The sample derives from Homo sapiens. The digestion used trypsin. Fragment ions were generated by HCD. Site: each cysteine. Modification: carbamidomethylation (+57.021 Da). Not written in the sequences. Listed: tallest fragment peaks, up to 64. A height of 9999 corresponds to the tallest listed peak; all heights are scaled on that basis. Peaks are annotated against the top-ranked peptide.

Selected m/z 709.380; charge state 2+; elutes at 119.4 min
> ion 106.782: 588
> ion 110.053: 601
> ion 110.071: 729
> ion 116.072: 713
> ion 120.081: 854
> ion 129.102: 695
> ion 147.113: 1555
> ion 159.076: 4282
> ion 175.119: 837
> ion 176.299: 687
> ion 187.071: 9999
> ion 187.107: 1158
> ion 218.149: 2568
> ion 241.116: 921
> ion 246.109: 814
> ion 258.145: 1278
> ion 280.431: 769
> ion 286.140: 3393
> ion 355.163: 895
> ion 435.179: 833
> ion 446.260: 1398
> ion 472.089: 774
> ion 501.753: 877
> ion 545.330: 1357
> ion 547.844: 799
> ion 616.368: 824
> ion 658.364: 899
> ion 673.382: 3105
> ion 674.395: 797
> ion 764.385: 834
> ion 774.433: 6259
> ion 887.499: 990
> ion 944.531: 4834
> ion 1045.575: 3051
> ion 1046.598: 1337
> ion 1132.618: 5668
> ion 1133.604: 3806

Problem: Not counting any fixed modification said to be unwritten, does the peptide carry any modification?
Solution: Yes, the peptide bears deamidation on N12.

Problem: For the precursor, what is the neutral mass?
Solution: The expression (m/z − 1.00728) × 2 evaluates to 1416.745 Da.

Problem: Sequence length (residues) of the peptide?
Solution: 15 residues in total.

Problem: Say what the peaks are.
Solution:
* 187.071 = b2
* 774.433 = y8
* 1132.618 = y12
* 944.531 = y10
* 159.076 = a2
* 286.140 = b3
* 673.382 = y7
* 1045.575 = y11
* 218.149 = y2
* 147.113 = y1
* 446.260 = y4
* 545.330 = y5
* 258.145 = a3
* 187.107 = internal VS
* 355.163 = b4-H2O
* 616.368 = y6
* 246.109 = internal STG
* 129.102 = y1-H2O

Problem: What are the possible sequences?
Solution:
1. DAVSTGLTGAVN(+0.98)LAK (very strong)

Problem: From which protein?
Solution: Perilipin-4 (PLIN4, Q96Q06), residues 896 to 910.

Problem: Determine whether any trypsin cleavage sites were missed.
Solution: None were missed.